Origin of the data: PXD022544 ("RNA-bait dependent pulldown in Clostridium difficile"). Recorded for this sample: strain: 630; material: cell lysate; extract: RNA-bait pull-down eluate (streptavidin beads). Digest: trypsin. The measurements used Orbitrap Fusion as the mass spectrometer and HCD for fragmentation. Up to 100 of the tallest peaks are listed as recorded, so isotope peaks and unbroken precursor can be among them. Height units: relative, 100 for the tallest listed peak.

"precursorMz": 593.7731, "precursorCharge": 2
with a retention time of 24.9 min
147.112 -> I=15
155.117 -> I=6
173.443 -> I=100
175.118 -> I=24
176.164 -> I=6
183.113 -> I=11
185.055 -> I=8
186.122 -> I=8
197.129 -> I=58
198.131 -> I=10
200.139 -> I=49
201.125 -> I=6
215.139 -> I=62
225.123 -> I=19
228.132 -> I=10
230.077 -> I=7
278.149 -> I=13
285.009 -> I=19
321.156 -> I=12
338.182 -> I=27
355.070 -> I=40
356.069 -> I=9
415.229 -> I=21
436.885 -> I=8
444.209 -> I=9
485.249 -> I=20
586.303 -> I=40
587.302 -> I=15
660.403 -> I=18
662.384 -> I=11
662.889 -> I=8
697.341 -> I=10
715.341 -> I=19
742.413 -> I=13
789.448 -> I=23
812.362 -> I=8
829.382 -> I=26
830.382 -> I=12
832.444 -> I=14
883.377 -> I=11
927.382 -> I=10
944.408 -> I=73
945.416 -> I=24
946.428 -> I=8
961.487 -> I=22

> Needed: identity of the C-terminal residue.
That is arginine (R).

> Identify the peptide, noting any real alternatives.
EIDNETFYR, secure, 99%

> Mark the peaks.
y1 = 175.118, y2 = 338.182, y3 = 485.249, y4 = 586.303, y5 = 715.341, y6 = 829.382, y7 = 944.408, y2-NH3 = 321.156, y6-NH3 = 812.362, y7-NH3 = 927.382, b2-H2O = 225.123, a2 = 215.139, int DN = 230.077, y4+i = 587.302, y6+i = 830.382, y7+i = 945.416, y7+2i = 946.428